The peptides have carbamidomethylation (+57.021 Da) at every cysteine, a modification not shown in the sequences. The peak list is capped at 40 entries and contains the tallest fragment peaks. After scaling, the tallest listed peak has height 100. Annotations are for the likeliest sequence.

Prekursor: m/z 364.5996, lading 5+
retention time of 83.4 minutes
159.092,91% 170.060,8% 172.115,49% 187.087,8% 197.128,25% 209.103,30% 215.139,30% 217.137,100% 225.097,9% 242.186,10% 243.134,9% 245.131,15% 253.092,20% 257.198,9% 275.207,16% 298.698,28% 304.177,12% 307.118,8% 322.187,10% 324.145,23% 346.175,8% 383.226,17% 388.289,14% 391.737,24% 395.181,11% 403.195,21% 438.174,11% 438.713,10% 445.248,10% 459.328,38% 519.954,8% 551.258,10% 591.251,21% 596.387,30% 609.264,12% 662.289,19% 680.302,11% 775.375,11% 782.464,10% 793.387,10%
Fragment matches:
275.207	y2
388.289	y3
459.328	y4
596.387	y5
298.698	y5^2
782.464	y6
391.737	y6^2
245.131	b2
257.198	y2-H2O
383.226	y6-NH3^2
217.137	a2
346.175	a3
209.103	internal HA
215.139	internal IE-CO
225.097	internal DH-CO
242.186	internal LK
243.134	internal IE
253.092	internal DH
322.187	internal HAL
324.145	internal WH
395.181	internal WHA
438.174	internal DHNA
159.092	imm. W
Peptide candidates:
1. MIELDHNALWHALKK - 0.90
Elemental formula: C83H131N23O21S
Bonds covered: 6 of 14
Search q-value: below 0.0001
From protein: Large ribosomal subunit protein bL25 (rplY, Q1LRQ2)
Organism: Cupriavidus metallidurans
Order not shown by the fragments: M1-I2, E3-L9

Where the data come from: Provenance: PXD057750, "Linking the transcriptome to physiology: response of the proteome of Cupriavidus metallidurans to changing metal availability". The analysed material came from Cupriavidus metallidurans CH34. Sample details: medium: Tris-buffered mineral salt medium with sodium gluconate. Proteins were proteolysed with trypsin. Instrument: Orbitrap Exploris 480; fragmentation: HCD.